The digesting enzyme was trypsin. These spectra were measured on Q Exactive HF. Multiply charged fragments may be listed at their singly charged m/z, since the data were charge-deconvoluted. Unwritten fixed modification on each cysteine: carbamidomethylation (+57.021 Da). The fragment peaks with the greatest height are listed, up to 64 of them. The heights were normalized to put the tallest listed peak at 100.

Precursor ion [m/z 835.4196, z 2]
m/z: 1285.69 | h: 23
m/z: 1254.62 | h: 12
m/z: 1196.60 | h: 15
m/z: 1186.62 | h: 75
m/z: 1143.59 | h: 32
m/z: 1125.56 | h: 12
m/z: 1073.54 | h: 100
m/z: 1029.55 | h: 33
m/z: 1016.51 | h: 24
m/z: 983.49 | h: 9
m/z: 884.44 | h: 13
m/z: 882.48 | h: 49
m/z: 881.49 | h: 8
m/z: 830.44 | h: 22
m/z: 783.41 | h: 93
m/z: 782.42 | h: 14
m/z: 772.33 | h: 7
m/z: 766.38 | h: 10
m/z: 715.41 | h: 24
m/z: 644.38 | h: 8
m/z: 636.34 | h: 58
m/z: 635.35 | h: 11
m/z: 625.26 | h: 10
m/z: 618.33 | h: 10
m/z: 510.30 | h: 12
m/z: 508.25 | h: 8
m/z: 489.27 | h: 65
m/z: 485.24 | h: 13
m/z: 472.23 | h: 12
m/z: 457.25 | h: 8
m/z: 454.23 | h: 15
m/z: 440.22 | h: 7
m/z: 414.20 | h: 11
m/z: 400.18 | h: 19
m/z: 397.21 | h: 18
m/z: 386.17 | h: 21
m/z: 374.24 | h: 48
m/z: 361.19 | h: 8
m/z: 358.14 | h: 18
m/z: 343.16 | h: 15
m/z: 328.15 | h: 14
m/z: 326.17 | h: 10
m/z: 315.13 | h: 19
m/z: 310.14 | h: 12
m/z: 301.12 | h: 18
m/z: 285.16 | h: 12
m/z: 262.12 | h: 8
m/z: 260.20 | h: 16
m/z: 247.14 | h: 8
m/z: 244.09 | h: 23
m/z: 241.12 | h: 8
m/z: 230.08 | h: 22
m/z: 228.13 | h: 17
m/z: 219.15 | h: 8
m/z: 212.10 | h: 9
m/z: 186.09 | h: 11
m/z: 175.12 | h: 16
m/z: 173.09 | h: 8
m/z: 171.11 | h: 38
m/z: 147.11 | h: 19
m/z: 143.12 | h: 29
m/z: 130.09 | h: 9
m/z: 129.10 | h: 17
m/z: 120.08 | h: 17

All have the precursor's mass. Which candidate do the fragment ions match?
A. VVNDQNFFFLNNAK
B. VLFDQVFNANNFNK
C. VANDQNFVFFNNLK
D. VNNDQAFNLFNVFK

Answer: C, VANDQNFVFFNNLK. Matched b and y fragment ions: 1 for A, 1 for B, 9 for C and 2 for D.

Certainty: near certain
Ions assigned:
ion	m/z
y(3)	374.24
b(2)	171.11
a(2)	143.12
b(4)	400.18
y(1)	147.11
internal AND	301.12
internal NDQ	358.14
y(1)-H2O	129.10
imm F	120.08
y(2)	260.20
y(6)	782.42
b(3)	285.16
y(5)	635.35
y(5)-NH3	618.33
b(6)-NH3	625.26
y(1)-NH3	130.09
internal NFV	361.19
y(7)	881.49
b(7)-NH3	772.33